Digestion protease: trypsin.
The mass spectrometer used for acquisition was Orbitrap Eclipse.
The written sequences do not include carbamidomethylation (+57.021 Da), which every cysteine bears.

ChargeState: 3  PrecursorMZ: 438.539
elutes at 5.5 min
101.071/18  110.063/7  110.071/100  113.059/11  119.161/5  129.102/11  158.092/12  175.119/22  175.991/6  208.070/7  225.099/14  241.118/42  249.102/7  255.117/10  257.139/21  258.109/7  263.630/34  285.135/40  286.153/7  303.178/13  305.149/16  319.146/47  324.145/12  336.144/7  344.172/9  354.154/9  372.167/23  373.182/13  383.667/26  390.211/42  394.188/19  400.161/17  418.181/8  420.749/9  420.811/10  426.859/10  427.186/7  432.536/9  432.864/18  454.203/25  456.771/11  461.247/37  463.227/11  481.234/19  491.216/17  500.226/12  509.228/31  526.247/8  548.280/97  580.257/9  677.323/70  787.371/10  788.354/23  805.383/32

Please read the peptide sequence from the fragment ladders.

The neutral mass of the precursor (m/z 438.539, 3+) is 1312.595 Da.

y-ion series, C-terminus onward, starting at 19.018 (water plus a proton):
y1 175.119: +156.101 = R
y? 303.178: +128.059 = a gap, perhaps Q, or A + G
y? 390.211: +87.033 = S
y? 461.247: +71.036 = A
y? 548.280: +87.033 = S
y? 677.323: +129.043 = E
y? 805.383: +128.060 = Q
Intact peptide (MH+) less the final y ion: 508.22 = an unresolved gap

In the b series, reading runs from the N-terminus and begins at a proton (1.007):
b2 285.135: +284.128 = a gap, perhaps F + H
b3 372.167: +87.032 = S
b4 509.228: +137.061 = H

Reading, N- to C-terminus: <284.128>SHQESAS<128.059>R (unresolved stretches are given as masses).

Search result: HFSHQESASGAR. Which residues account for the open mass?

Gap 284.128 -> HF (284.127)
Gap 128.059 -> GA (128.059)
Peptide mass: 1312.591 Da (calculated).

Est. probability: 99%
Peak labels: 110.071 [H immonium], 548.280 [y6], 677.323 [y7], 319.146 [b5++], 390.211 [y4], 285.135 [b2], 461.247 [y5], 805.383 [y8], 509.228 [b4], 383.667 [b6++], 788.354 [y8-NH3], 372.167 [b3], 175.119 [y1], 257.139 [a2], 481.234 [a4], 394.188 [y8-H2O++], 101.071 [Q immonium], 432.864 [precursor-NH3+++], 491.216 [b4-H2O], 225.099 [internal SH], 303.178 [y3], 373.182 [y4-NH3], 158.092 [y1-NH3], 500.226 [internal FSHQ], 255.117 [b4++], 787.371 [y8-H2O], 344.172 [a3], 354.154 [b3-H2O], 580.257 [y11-NH3++], 432.536 [precursor-H2O+++], 418.181 [b7-H2O++], 427.186 [b7++], 286.153 [y3-NH3], 258.109 [internal QE]